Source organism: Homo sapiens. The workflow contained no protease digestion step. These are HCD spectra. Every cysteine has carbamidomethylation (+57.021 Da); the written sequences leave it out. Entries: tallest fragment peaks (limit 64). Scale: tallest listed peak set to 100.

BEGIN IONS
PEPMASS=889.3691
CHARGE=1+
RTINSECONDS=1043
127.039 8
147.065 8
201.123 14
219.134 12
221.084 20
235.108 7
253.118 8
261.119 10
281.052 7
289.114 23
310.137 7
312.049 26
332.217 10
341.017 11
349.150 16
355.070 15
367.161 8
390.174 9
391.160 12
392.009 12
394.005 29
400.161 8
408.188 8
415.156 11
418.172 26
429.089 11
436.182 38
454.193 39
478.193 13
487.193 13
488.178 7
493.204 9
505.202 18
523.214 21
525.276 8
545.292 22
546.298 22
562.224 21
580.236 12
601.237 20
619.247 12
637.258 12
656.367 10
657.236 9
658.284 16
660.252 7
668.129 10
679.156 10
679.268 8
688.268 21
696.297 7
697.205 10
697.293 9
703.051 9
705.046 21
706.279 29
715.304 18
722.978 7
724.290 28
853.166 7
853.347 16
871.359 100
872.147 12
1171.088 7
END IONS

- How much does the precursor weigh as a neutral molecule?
  A neutral mass of 888.362 Da follows from (m/z − 1.00728) × 1.

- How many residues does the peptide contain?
  10 residues long.

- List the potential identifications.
  SSGGFSGGSF
P(correct): 0.99

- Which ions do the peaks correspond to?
  253.12 y2; 310.14 y3; 367.16 y4; 454.19 y5; 658.28 y7; 715.30 y8; 289.11 b4; 436.18 b5; 523.21 b6; 580.24 b7; 637.26 b8; 724.29 b9; 235.11 y2-H2O; 349.15 y4-H2O; 697.29 y8-H2O; 418.17 b5-H2O; 505.20 b6-H2O; 562.22 b7-H2O; 619.25 b8-H2O; 706.28 b9-H2O; 261.12 a4; 408.19 a5; 696.30 a9; 871.36 prec-H2O

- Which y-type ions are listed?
  y2, y3, y4, y5, y7 and y8.

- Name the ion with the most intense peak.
  That's prec-H2O at m/z 871.359, in other words the whole peptide after loss of water.